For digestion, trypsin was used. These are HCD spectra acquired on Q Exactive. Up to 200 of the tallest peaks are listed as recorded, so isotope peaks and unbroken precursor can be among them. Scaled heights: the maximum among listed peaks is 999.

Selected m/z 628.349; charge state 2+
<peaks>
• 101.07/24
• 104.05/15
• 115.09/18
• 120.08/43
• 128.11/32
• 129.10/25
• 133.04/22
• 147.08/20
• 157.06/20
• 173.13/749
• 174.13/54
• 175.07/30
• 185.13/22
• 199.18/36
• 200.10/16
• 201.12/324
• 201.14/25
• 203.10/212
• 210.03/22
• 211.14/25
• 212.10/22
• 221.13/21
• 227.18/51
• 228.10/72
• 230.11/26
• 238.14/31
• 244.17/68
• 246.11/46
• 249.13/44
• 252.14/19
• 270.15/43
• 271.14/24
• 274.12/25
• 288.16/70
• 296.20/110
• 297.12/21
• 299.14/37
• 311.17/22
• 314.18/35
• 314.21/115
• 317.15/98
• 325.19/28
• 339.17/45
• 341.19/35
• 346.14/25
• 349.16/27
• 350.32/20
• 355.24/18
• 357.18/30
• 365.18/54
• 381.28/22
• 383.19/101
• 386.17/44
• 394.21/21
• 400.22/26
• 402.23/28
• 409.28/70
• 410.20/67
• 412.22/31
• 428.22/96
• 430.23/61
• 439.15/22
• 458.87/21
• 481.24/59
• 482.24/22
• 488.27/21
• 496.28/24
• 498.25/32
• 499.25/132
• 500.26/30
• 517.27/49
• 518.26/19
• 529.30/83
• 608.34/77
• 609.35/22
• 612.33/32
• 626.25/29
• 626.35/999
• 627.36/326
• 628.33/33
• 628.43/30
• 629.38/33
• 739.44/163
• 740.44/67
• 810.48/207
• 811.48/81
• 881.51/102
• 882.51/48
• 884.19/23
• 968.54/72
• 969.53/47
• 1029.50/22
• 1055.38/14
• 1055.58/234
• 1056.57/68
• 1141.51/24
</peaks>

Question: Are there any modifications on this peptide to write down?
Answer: No modification to report.

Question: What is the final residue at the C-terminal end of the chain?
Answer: K, lysine.

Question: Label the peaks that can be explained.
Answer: 244.17 is y2, 529.30 is y5, 626.35 is y6, 739.44 is y7, 810.48 is y8, 881.51 is y9, 968.54 is y10, 1055.58 is y11, 201.12 is b2, 288.16 is b3, 517.27 is b6, 129.10 is y1-18, 608.34 is y6-18, 270.15 is b3-18, 357.18 is b4-18, 428.22 is b5-18, 499.25 is b6-18, 612.33 is b7-18, 173.13 is a2, 147.08 is internal-SS-28, 157.06 is internal-SS-18, 175.07 is internal-SS, 185.13 is internal-AL, 211.14 is internal-LP, 212.10 is internal-SAA-18, 228.10 is internal-SSA-18, 230.11 is internal-SAA, 246.11 is internal-SSA, 317.15 is internal-SSAA, 383.19 is internal-PPST, 174.13 is a2+i, 500.26 is b6-18+i, 609.35 is y6-18+i, 627.36 is y6+i, 740.44 is y7+i, 811.48 is y8+i, 882.51 is y9+i

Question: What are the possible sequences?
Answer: SISSAALPPSTPK
ID confidence: near certain
Lower-ranked matches: none found